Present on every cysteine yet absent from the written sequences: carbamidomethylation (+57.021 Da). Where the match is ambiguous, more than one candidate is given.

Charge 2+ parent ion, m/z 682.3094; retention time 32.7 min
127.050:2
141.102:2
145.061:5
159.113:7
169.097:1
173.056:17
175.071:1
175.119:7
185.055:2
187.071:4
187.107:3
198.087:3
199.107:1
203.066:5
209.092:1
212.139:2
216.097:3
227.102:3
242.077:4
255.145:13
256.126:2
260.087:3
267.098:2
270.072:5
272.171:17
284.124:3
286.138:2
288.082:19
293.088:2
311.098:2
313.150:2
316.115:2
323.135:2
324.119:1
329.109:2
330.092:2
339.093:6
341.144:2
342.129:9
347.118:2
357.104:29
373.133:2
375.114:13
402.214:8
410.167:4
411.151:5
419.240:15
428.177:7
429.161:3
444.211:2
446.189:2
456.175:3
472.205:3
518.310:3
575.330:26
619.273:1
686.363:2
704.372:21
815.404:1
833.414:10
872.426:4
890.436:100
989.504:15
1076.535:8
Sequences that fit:
1. DGDSVGEEGVFPR	99%
Elemental formula: C57H86N16O23 | Error: -0.7 ppm | Intensity explained: 82% | Observed mass: 1362.604 Da | Order not shown by the fragments: D1-G2
Labelled peaks: a2 145.061, internal-SV-CO 159.113, internal-SV-H2O 169.097, b2 173.056, internal-DS-CO 175.071, y1 175.119, internal-DS-H2O 185.055, internal-GE 187.071, internal-SV 187.107, internal-DS 203.066, y2-NH3 255.145, a3 260.087, b3-H2O 270.072, y2 272.171, internal-VGE 286.138, b3 288.082, internal-GEE 316.115, a4 347.118, b4-H2O 357.104, internal-GEEG 373.133, b4 375.114, y3-NH3 402.214, y3 419.240, b5-H2O 456.175, y4 518.310, y5 575.330, y6-H2O 686.363, y6 704.372, y7-H2O 815.404, y7 833.414, y8-H2O 872.426, y8 890.436, y9 989.504, y10 1076.535

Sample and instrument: Experimental condition: run type: standard. Frag. method: HCD. The peptides are synthetic standards.